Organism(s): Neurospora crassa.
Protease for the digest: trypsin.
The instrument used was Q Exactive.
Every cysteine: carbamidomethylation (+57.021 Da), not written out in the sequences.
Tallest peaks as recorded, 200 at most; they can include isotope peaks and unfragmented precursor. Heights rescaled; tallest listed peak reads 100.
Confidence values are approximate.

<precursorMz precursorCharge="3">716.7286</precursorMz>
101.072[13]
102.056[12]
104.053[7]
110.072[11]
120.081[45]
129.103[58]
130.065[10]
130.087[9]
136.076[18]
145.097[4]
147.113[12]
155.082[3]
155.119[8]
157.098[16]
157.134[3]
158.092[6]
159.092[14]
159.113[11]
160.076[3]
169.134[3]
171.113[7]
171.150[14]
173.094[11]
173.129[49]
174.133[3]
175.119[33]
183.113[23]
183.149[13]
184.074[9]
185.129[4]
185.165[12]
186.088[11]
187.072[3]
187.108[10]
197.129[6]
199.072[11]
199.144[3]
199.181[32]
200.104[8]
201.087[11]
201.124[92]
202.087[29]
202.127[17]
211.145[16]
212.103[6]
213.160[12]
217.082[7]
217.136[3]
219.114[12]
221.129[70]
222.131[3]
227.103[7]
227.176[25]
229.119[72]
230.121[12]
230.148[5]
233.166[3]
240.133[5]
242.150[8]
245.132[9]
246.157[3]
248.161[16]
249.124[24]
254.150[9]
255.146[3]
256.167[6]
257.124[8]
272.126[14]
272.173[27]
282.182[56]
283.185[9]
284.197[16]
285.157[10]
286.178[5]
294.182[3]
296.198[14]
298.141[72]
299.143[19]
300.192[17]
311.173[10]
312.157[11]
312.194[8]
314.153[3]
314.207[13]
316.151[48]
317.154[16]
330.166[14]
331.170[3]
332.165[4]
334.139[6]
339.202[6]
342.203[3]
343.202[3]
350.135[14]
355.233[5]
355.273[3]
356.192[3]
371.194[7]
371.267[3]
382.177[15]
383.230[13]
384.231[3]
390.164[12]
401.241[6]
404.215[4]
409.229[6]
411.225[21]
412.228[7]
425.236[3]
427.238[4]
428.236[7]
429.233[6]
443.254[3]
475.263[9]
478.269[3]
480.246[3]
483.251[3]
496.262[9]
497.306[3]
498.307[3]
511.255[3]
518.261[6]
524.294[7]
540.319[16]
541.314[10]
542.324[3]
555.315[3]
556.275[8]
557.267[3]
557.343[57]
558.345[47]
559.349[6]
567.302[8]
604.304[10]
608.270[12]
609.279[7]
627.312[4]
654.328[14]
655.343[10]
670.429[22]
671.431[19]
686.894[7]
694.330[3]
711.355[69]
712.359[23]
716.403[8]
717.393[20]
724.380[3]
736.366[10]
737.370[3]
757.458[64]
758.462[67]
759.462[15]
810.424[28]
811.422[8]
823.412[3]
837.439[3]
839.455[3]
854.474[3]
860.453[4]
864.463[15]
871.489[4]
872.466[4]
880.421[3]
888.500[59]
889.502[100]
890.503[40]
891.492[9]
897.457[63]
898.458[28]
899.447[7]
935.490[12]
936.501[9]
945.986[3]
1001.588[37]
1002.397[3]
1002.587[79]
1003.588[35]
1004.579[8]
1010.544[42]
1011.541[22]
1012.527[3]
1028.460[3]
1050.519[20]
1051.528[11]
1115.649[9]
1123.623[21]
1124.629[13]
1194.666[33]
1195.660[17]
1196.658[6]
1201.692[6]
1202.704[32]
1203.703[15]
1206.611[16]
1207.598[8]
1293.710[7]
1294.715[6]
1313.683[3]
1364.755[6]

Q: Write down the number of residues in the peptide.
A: 22 residues long.

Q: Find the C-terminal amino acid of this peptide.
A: Residue: arginine (R).

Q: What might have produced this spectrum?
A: LSVVGQAEAVALLSVGSASHPR
Probability: 0.99

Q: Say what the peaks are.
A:
101.072	Q immonium
102.056	E immonium
110.072	H immonium
158.092	y1-NH3
173.129	a2
174.133	a2 isotope
175.119	y1
183.113	b2-H2O
201.124	b2
202.127	b2 isotope
242.150	internal AVA
255.146	y2-NH3
256.167	internal VVG
257.124	internal GQA
272.126	internal AEA
272.173	y2
282.182	b3-H2O
283.185	b3-H2O isotope
284.197	internal VAL
285.157	internal VGQ
286.178	internal SVV
296.198	internal LLS-H2O
300.192	b3
314.207	internal LLS
355.233	internal AVAL
356.192	internal VGQA
371.194	internal AEAV
409.229	y3
496.262	y4
567.302	y5
654.328	y6
694.330	y7-NH3
711.355	y7
712.359	y7 isotope
810.424	y8
811.422	y8 isotope
837.439	b9-H2O
880.421	y9-NH3
897.457	y9
898.458	y9 isotope
1010.544	y10
1011.541	y10 isotope
1123.623	y11
1124.629	y11 isotope
1194.666	y12
1195.660	y12 isotope
1196.658	y12 2nd isotope
1364.755	y14

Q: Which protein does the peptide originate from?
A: NADH-ubiquinone oxidoreductase 21.3 kDa subunit (20H10.080, P19968), residues 96 to 117.

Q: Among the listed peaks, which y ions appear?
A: y1, y2, y3, y4, y5, y6, y7, y8, y9, y10, y11, y12 and y14.